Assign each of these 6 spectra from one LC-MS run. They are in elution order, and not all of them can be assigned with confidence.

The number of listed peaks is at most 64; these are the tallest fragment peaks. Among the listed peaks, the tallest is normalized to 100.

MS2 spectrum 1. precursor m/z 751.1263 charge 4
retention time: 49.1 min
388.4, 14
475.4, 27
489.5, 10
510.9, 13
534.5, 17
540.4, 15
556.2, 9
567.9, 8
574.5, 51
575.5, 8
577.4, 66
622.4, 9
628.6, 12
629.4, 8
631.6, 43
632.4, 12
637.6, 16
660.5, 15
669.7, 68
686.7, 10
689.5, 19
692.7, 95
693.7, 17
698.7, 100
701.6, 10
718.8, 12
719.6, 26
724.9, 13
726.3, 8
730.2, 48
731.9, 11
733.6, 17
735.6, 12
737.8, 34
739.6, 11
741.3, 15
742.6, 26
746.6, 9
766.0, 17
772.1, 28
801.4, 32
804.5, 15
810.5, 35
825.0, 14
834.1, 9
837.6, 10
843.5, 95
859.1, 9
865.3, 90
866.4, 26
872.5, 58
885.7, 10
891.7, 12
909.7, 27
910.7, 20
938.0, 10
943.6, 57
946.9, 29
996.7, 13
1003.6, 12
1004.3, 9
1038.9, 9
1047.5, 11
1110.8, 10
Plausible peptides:
1) (+304.21)-N(+0.98)GLHRPVSTDFAQYNSYGDVSGGVR (confidence 80%)
2) (+304.21)-NGLHR(+0.98)PVSTDFAQYNSYGDVSGGVR (confidence 5%)
Peaks accounted for (top candidate):
388.4 → y_4
475.4 → y_5
574.5 → y_6
575.5 → y_6 isotope
577.4 → b_13+++
631.6 → b_14+++
637.6 → y_12++
669.7 → b_15+++
689.5 → y_7
698.7 → b_16+++
701.6 → y_13++
746.6 → y_8
801.4 → b_12++
810.5 → y_15++
843.5 → b_20+++
865.3 → b_13++
872.5 → b_21+++
909.7 → y_9 or y_17-H2O++
943.6 → b_24+++
946.9 → b_14++
996.7 → y_10
1047.5 → b_16++
1110.8 → y_11

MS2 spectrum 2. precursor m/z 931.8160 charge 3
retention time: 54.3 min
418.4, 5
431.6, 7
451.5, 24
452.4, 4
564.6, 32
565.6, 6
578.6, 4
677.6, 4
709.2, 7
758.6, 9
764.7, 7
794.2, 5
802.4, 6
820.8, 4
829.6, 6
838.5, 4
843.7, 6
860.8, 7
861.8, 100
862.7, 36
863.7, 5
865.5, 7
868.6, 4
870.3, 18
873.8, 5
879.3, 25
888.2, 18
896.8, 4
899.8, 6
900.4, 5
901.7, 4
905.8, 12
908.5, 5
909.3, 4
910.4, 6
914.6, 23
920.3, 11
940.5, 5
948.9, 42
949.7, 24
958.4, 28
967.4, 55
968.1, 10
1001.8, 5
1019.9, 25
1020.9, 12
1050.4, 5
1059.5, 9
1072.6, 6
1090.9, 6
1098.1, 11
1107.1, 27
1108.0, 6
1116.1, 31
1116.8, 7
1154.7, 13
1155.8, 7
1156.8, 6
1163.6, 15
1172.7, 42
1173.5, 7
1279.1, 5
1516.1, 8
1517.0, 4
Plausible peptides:
1) SSSSSSQPEHSAMLVSTAASPSLIK(+304.21) (confidence 90%)
Peaks accounted for:
418.4 → b_5-H2O
431.6 → y_5++
451.5 → y_1
452.4 → y_1 isotope
564.6 → y_2
565.6 → y_2 isotope
677.6 → y_3
758.6 → b_15++
764.7 → y_4
861.8 → y_5
862.7 → y_5 isotope
879.3 → b_18-H2O++
888.2 → b_18++
914.6 → b_19-H2O++
948.9 → y_6
967.4 → b_20++
1001.8 → y_7-H2O
1019.9 → y_7
1020.9 → y_7 isotope
1090.9 → y_8
1172.7 → b_12
1173.5 → b_12 isotope

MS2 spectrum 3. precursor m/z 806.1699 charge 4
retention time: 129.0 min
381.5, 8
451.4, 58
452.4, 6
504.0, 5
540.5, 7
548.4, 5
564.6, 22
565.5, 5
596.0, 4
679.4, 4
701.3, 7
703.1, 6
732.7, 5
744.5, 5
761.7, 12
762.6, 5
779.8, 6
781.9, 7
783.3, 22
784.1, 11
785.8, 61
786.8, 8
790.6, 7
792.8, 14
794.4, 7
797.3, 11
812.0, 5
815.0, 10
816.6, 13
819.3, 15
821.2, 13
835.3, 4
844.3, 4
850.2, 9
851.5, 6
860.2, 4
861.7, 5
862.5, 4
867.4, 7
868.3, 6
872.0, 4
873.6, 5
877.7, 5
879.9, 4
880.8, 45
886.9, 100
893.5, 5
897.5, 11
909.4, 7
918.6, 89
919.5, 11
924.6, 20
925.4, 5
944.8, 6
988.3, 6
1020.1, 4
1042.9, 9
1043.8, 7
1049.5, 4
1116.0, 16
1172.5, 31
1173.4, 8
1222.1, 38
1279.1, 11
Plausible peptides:
1) (+304.21)-DSSQEYTDSTGIDLHEFLVNTLK(+304.21) picked at isotope +1 (confidence 65%)
2) (+304.21)-DSSQ(+0.98)EYTDSTGIDLHEFLVNTLK(+304.21) (confidence 10%)
Peaks accounted for (top candidate):
451.4 → y_1
452.4 → y_1 isotope
564.6 → y_2
565.5 → y_2 isotope
761.7 → y_4-H2O
779.8 → y_4
851.5 → b_5
861.7 → y_5-NH3
873.6 → y_12++
1116.0 → b_17++
1172.5 → b_18++

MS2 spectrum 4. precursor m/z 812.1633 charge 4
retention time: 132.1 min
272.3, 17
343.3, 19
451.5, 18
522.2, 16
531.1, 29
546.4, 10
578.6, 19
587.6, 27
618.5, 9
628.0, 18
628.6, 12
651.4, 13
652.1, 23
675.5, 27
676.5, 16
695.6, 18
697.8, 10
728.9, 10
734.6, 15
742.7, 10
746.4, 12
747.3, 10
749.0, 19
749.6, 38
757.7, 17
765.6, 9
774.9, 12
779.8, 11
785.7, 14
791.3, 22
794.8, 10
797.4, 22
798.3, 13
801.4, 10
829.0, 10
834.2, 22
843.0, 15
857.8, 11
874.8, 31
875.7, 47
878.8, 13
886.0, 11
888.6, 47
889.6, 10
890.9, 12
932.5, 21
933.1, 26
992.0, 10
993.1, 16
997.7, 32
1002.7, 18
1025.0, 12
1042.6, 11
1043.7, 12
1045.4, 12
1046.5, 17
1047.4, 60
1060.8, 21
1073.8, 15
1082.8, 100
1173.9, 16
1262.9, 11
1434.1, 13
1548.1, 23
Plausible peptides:
1) (+304.21)-IAEFGGYIVQNPGPDTYC(+57.02)VIAGSENIR picked at isotope +1 (confidence 90%)
Peaks accounted for:
531.1 → y_4
618.5 → b_3 or y_5
675.5 → y_6
746.4 → y_7
749.6 → y_13++
765.6 → b_4
874.8 → b_14++ or y_16++
1042.6 → b_7
1045.4 → y_19++

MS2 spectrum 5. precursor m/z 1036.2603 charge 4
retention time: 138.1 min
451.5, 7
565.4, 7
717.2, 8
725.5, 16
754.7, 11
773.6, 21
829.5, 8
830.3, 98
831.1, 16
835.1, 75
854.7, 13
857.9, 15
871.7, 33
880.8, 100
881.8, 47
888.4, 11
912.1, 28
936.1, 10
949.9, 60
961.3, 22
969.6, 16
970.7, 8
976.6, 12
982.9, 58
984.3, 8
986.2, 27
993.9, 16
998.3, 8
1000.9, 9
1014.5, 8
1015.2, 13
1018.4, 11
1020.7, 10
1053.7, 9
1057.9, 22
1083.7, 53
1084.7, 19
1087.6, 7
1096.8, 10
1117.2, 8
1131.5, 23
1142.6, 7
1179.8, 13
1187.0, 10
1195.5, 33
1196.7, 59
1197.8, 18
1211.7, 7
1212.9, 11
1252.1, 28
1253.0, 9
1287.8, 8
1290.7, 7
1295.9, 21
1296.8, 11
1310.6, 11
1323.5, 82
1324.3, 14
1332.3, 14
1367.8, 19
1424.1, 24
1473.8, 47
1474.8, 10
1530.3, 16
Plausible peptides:
1) (+304.21)-LAQ(+0.98)EPC(+57.02)YHEIITPEQFQLC(+57.02)ALVINDEC(+57.02)YQVR (confidence 75%)
2) (+304.21)-LAQEPC(+57.02)YHEIITPEQ(+0.98)FQLC(+57.02)ALVINDEC(+57.02)YQVR (confidence 5%)
Peaks accounted for (top candidate):
565.4 → y_4
725.5 → y_5
854.7 → y_6
969.6 → y_7
970.7 → y_7 isotope
1014.5 → y_16++
1083.7 → y_8
1084.7 → y_8 isotope
1131.5 → b_16++
1187.0 → b_17-H2O++
1195.5 → b_17++
1196.7 → y_9
1197.8 → y_9 isotope
1252.1 → b_18++
1287.8 → b_8-NH3
1295.9 → y_10
1296.8 → y_10 isotope
1323.5 → b_19-H2O++
1332.3 → b_19++
1367.8 → b_20++
1473.8 → b_22++

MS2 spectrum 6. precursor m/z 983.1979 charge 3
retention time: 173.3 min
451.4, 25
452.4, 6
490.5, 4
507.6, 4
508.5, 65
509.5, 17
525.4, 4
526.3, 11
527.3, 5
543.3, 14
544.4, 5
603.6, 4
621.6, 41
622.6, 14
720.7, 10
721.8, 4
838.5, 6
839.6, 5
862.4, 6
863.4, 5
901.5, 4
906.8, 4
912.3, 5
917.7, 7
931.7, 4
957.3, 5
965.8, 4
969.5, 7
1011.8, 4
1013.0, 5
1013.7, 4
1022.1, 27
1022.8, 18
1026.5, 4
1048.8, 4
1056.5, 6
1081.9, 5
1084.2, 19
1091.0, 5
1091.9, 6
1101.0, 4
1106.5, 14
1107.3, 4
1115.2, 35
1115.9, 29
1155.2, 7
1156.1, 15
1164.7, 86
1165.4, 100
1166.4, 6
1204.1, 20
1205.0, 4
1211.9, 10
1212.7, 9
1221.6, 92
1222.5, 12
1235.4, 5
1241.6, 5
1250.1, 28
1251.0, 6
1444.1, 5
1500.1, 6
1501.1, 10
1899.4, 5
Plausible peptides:
1) NGQGDAPPTPLPTPVDLELEWVLGK(+304.21) (confidence 90%)
Peaks accounted for:
451.4 → y_1
452.4 → y_1 isotope
490.5 → y_2-H2O
508.5 → y_2
509.5 → y_2 isotope
526.3 → b_6-NH3
527.3 → b_6-NH3 isotope
543.3 → b_6
544.4 → b_6 isotope
603.6 → y_3-H2O
621.6 → y_3
622.6 → y_3 isotope
720.7 → y_4
721.8 → y_4 isotope
838.5 → b_9
906.8 → y_5
957.3 → b_19++
1106.5 → y_17++
1211.9 → b_23-H2O++

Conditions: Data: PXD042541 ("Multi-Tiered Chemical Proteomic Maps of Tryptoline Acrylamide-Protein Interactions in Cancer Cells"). The origin of the sample is Homo sapiens. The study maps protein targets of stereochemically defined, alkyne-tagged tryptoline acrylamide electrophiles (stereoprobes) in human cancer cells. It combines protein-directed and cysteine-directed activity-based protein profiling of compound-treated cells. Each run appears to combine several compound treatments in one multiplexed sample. Human cancer cells treated with alkynylated stereoprobes; labelled proteins enriched and analysed by multiplexed chemoproteomic LC-MS/MS on Orbitrap Fusion/Eclipse. The sample: strain: Ramos; material: cells. Peptides were produced with trypsin as the protease. Precursor fragmentation: CID. Fragment tolerance: 0.5 m/z.